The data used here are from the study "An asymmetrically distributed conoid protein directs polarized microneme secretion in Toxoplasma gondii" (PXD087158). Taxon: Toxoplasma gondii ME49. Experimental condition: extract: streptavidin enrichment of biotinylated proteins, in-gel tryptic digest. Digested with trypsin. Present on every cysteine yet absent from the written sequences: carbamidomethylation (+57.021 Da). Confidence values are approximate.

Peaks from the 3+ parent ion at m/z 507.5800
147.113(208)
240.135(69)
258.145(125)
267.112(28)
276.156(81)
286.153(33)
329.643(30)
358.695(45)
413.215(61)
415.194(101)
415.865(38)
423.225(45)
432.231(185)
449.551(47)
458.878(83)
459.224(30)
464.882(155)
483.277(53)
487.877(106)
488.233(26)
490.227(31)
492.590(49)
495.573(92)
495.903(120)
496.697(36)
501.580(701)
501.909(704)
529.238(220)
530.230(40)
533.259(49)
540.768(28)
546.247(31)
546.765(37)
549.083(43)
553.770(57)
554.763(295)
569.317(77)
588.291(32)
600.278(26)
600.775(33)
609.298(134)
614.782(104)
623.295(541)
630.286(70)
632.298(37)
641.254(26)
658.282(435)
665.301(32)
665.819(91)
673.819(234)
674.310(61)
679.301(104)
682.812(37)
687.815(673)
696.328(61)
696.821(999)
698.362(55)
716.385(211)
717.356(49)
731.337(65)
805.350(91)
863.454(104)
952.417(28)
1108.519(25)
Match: REENEFFRHEK, 0.99
Calculated monoisotopic mass: 1519.7168 Da
Precursor mass error: +0.9 ppm
Explained intensity: 65%
Bonds covered: 10 of 10
Source protein: Acetyl-CoA carboxylase ACC1 (ACC1, S8FE00)
Location: 1846-1856
Species: Toxoplasma gondii
Observed mass: 1519.718 Da
Fragment annotation: y(1) = 147.113; y(2)-H2O = 258.145; y(2) = 276.156; b(2) = 286.153; b(5)++ = 329.643; y(5)++ = 358.695; y(3) = 413.215; b(3) = 415.194; y(6)-H2O++ = 423.225; y(6)++ = 432.231; prec-H2O+++ = 501.580; prec-NH3+++ = 501.909; b(4) = 529.238; b(8)-NH3++ = 546.247; y(8)++ = 553.770; b(8)++ = 554.763; y(4) = 569.317; b(9)-NH3++ = 614.782; b(9)++ = 623.295; a(5) = 630.286; b(5)-NH3 = 641.254; b(5) = 658.282; y(10)-NH3++ = 674.310; b(10)-NH3++ = 679.301; y(10)++ = 682.812; b(10)++ = 687.815; y(5) = 716.385; b(6) = 805.350; y(6) = 863.454; b(7) = 952.417; b(8) = 1108.519